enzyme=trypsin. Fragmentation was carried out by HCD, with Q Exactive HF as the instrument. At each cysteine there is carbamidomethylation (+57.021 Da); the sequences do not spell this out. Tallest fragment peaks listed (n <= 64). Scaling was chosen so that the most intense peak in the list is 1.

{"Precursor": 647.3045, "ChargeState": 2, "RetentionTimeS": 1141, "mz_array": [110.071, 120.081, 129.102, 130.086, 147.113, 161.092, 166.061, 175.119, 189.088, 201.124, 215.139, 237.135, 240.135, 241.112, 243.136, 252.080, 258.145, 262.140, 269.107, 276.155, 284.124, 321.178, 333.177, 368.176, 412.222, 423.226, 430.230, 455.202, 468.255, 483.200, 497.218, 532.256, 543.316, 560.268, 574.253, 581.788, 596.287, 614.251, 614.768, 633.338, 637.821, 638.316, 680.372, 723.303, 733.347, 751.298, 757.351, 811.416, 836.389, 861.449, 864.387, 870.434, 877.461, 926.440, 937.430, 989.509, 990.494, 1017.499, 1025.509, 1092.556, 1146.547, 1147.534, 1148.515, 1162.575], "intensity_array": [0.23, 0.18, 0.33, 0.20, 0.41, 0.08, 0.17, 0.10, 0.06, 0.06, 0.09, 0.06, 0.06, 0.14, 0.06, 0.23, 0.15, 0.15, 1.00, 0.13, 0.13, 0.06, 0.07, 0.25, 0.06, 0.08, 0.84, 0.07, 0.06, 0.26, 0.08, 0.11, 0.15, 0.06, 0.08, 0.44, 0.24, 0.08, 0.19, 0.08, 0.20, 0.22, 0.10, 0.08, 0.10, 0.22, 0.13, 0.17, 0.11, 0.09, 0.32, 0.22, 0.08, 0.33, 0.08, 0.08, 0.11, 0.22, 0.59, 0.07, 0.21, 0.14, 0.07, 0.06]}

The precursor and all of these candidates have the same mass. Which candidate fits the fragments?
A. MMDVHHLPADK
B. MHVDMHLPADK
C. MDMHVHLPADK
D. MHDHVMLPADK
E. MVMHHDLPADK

B

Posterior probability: 90%
Matched peaks: y1 147.113; y2 262.140; y3 333.177; y4 430.230; y5 543.316; y6 680.372; y7 811.416; y8 926.440; y9 1025.509; y10 1162.575; y10(2+) 581.788; b2 269.107; b3 368.176; b4 483.200; b6 751.298; b7 864.387; b10(2+) 574.253; y1-H2O 129.102; y1-NH3 130.086; y4-H2O 412.222; a2 241.112; a6 723.303; a7 836.389; int. HV 237.135; int. PAD 284.124; int. DMHL 497.218; imm(H) 110.071